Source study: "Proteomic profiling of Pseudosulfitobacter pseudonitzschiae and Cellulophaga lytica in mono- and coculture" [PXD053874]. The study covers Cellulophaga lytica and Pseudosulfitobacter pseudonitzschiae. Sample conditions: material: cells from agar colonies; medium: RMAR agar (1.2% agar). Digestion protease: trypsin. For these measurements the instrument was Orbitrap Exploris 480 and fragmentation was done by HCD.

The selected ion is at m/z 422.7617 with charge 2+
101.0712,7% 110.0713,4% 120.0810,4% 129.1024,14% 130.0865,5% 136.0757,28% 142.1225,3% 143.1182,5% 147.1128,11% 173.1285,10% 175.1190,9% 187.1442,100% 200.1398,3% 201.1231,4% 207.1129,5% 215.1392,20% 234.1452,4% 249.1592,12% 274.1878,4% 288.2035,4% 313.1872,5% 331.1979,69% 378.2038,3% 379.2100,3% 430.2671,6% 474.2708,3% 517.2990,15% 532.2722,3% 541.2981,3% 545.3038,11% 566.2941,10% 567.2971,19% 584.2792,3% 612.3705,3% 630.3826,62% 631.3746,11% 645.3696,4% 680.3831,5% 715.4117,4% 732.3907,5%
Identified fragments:
| m/z | ion |
|---|---|
| 147.11 | y_1+ +K |
| 234.15 | y_2+ +S |
| 331.20 | y_3+ +P |
| 430.27 | y_4+ +V |
| 517.30 | y_5+ +S |
| 630.38 | y_6+ +L |
| 215.14 | b_2+ +TI |
| 129.10 | y_1-H2O+ |
| 130.09 | y_1-NH3+ |
| 313.19 | y_3-H2O+ |
| 612.37 | y_6-H2O+ |
| 187.14 | a_2+ |
| 173.13 | int(LS-CO) |
| 201.12 | int(LS) |
Leading candidate: TILSVPSK [99%]
Elemental formula: C38H69N9O12; Cleavages seen: 6 of 7; Observed mass: 843.509 Da; Stretches of unproven order: T1-I2